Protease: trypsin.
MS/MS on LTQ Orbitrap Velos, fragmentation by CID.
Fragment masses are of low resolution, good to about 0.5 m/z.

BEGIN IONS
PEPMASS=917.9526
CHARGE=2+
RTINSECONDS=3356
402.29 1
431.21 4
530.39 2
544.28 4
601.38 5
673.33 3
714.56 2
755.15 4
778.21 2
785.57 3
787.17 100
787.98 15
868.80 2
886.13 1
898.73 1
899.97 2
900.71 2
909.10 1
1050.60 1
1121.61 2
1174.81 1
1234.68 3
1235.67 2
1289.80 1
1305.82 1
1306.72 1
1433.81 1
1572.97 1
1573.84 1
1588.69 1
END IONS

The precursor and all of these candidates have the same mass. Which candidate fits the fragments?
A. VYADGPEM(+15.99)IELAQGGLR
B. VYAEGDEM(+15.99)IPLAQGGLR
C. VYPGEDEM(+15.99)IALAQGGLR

C, namely VYPGEDEM(+15.99)IALAQGGLR.

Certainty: 99%
Ion assignments: 787.17 y15²⁺ | 601.38 y6 | 785.57 y8 | 1234.68 b11 | 530.39 y5 | 714.56 y7 | 868.80 y16²⁺ | 1235.67 b11 13C | 1121.61 b10 | 1050.60 b9 | 1305.82 b12 | 1433.81 b13 | 1306.72 b12 13C